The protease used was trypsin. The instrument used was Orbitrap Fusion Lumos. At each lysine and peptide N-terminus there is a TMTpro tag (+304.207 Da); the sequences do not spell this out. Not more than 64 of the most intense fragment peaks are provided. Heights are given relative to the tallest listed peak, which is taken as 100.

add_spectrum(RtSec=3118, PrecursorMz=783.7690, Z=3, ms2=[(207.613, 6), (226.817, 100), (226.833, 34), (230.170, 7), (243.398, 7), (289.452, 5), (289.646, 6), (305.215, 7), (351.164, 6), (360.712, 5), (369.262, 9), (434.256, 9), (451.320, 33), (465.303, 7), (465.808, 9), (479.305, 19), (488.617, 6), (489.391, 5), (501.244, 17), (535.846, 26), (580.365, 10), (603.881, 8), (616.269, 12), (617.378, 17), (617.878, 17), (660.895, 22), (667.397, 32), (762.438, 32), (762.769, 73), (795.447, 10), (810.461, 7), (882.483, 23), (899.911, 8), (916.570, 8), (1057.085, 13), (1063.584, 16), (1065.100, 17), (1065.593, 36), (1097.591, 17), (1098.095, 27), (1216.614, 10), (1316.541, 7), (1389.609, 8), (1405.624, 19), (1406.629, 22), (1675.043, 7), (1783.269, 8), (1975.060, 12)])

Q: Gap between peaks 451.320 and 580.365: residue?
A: The spacing comes out at 129.045. That corresponds to glutamate (E), residue mass 129.043.

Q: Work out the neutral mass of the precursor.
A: The calculation (m/z − 1.00728) × 3 returns 2348.285 Da.

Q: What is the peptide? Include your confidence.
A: KGYLYSM[Oxidation]SQSEK
Confidence in the match: 0.99

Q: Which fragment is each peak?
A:
451.32  y1
580.37  y2
667.40  y3
795.45  y4
882.48  y5
369.26  b1^2
479.31  b3^2
535.85  b4^2
617.38  b5^2
660.90  b6^2
762.44  prec-CH4SO^3
305.22  tag ion
617.88  b5^2 M+1
762.77  prec-CH4SO^3 M+1

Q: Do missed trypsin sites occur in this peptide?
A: 1 in total, after K1.

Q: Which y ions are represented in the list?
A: y1, y2, y3, y4 and y5.

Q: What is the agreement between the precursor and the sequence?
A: The expected m/z is 783.7695, making the error -0.7 ppm.